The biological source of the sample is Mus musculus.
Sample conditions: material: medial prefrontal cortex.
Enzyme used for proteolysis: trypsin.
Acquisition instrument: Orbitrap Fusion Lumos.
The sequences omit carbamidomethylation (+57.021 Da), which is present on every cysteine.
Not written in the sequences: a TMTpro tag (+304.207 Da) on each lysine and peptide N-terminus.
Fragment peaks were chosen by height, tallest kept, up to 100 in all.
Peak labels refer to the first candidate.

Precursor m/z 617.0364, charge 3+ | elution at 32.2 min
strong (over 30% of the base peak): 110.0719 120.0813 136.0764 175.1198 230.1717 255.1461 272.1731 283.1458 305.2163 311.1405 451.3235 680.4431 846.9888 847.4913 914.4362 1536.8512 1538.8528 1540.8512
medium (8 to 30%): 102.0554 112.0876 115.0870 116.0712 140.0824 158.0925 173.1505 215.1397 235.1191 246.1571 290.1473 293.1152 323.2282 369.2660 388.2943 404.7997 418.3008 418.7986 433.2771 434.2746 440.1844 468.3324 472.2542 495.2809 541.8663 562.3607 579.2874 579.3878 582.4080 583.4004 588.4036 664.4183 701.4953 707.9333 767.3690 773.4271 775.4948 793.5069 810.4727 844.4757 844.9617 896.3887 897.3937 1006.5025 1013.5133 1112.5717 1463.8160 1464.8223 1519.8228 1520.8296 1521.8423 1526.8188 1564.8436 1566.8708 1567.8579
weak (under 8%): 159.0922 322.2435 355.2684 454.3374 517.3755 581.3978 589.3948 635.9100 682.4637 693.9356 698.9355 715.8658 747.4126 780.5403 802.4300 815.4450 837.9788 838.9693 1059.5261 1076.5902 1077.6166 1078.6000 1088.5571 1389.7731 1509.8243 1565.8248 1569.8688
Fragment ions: 175.1198 is y1 | 272.1731 is y2 | 579.2874 is y5 | 290.1473 is y5++ | 767.3690 is y7 | 914.4362 is y8 | 1013.5133 is y9 | 1112.5717 is y10 | 369.2660 is b1++ | 418.7986 is b2++ | 468.3324 is b3++ | 541.8663 is b4++ | 635.9100 is b6++ | 664.4183 is b7++ | 707.9333 is b8++ | 837.9788 is b10++ | 158.0925 is y1-NH3 | 255.1461 is y2-NH3 | 897.3937 is y8-NH3 | 698.9355 is b8-H2O++ | 112.0876 is imm R-NH3 | 120.0813 is imm F | 136.0764 is imm Y | 305.2163 is whole tag
Call: KVVFSTGSYPR
Estimated confidence: 0.99
Formula: C73[13C]14H139N17[15N]4O22
Explained intensity: 30%
Bonds covered: 9 of 10
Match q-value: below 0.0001
Observed mass: 1848.087 Da
Order taken from the database: S5-T6